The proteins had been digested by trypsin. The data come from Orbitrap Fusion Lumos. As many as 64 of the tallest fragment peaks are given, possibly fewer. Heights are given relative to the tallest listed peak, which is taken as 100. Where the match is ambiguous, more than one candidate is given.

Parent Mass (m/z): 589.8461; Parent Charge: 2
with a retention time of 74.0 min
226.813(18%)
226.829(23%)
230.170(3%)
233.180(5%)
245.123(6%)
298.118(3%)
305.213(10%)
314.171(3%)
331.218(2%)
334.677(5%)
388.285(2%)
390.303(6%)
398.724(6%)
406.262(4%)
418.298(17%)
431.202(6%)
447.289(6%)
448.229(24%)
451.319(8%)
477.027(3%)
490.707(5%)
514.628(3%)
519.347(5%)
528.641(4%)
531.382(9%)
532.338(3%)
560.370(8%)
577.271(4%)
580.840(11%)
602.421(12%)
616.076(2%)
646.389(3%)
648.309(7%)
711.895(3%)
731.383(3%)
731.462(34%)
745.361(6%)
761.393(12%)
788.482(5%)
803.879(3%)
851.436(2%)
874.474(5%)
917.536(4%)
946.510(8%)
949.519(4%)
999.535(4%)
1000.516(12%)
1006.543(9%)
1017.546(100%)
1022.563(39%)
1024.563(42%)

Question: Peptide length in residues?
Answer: 7 residues.

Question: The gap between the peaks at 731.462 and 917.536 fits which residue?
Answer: A gap of 186.074 fits tryptophan (W), residue mass 186.079.

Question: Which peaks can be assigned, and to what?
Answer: 448.229 y3 +WSR; 577.271 y4 +E; 648.309 y5 +A; 761.393 y6 +L; 418.298 b1 +[+304.2071]-L; 531.382 b2 +L; 602.421 b3 +A; 731.462 b4 +E; 917.536 b5 +W; 245.123 y2-NH3; 431.202 y3-NH3; 390.303 a1; 580.840 parent-H2O^2; 314.171 int(LAE); 305.213 tag ion

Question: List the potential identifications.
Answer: [+304.2071]-LLAEWSR
Conf.: 0.99